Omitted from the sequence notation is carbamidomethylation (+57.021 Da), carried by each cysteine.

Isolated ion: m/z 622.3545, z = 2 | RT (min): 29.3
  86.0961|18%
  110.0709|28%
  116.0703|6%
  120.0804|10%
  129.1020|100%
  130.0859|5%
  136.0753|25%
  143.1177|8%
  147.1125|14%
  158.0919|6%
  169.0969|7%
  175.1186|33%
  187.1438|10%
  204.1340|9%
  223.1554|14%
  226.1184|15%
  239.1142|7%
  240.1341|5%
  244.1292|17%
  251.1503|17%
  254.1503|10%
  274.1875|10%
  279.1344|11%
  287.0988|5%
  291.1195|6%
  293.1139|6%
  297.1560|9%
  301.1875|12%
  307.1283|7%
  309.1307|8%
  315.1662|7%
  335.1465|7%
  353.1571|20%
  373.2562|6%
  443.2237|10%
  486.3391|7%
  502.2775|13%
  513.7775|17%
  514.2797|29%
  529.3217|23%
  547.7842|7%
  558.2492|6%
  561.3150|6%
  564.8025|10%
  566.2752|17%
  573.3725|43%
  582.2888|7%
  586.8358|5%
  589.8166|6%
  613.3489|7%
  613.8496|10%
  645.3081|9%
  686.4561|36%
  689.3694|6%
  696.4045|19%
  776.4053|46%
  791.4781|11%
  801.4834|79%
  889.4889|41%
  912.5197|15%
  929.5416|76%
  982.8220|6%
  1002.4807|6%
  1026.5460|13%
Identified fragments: imm L/I (86.10) | y1-NH3 (158.09) | y1 (175.12) | y2 (274.19) | b3-H2O (297.16) | b3 (315.17) | y3 (373.26) | b4 (443.22) | y4 (486.34) | y9^2 (529.32) | b5 (558.25) | y5 (573.37) | y10^2 (586.84) | p-H2O^2 (613.35) | p-H2O^2 iso1 (613.85) | y6 (686.46) | y7 (801.48) | y8-NH3 (912.52) | y8 (929.54)
Interpretation: ADKQDLSLVVR [0.99]
Mods: none | Elemental formula: C53H94N16O18 | Theoretical neutral mass: 1242.6932 Da | Mass error: +1.0 ppm | Matched intensity: 38% | Bonds covered: 10 of 10 | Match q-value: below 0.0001 | From protein: DUF1016 domain-containing protein (CTI16_09020, A0AAJ3RI24) | Taxon: Prevotella intermedia | Order not fixed by the main ion series: none
Likely interfering peptide: NTHLSQLSWR (2+, m/z 621.32): b3 (353.16) | y4 (561.32) | y5 (689.37) | y6 (776.41) | y7 (889.49) | y8 (1026.55)

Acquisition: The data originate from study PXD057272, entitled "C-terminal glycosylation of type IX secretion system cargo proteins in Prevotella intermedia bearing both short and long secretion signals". Sample species: Prevotella intermedia ATCC 25611 = DSM 20706. Sample details: strain: ATCC 25611; medium: brain-heart infusion and tryptic soy broth with hemin, vitamin K and cysteine; time: 24 h growth. Proteins were cut into peptides with trypsin. Measurements were performed with Orbitrap Fusion Lumos as the instrument.